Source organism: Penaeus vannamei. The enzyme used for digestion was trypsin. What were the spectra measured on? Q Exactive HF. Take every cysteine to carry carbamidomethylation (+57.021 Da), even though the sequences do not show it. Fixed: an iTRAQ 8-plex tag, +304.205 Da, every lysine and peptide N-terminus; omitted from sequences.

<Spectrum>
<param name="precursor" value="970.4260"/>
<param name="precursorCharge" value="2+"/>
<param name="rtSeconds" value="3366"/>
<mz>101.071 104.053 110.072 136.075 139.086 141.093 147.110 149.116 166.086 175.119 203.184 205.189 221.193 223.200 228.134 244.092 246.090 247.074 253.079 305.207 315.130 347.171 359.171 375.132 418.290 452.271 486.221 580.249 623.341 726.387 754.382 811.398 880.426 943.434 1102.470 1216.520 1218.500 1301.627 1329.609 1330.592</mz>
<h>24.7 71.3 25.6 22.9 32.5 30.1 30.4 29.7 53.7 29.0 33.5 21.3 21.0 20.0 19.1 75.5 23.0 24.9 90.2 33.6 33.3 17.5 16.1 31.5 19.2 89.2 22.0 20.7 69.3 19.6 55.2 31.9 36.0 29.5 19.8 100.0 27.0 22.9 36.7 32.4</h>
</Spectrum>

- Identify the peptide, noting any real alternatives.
  FGNMGCMGGLMDQAF, 99%

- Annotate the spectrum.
  166.086 -> y1; 452.271 -> b1; 623.341 -> b3; 754.382 -> b4; 811.398 -> b5; 1102.470 -> b7; 1216.520 -> b9; 1329.609 -> b10; 347.171 -> y3-H2O; 726.387 -> a4; 228.134 -> internal GGL; 246.090 -> internal MGG; 315.130 -> internal DQA; 359.171 -> internal MGGL; 375.132 -> internal MDQ; 101.071 -> immonium Q; 104.053 -> immonium M

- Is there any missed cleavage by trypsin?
  It has none.